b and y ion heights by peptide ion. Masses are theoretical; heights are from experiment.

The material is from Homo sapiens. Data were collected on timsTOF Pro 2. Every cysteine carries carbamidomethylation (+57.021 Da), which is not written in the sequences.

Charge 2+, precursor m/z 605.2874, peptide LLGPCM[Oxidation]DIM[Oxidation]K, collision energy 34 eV
227.175   77 b2,
407.232   57 y3,
522.259   51 y4,
669.295   63 y5,
803.343   42 b7,
829.325   27 y6,
916.427   48 b8,
926.378   49 y7,
983.399   100 y8

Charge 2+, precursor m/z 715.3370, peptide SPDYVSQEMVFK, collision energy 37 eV
300.119   100 b3,
524.290   65 y4,
562.251   42 b5,
649.283   54 b6,
653.333   39 y5,
777.341   37 b7,
781.391   21 y6,
868.423   51 y7,
1130.555   43 y9,
1245.582   67 y10

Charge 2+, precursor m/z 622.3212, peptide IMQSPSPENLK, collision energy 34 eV
245.132   49 b2,
373.190   100 b3,
460.222   84 b4,
600.335   44 y5,
687.367   81 y6,
741.360   52 b7,
784.420   53 y7,
871.452   41 y8,
999.511   35 y9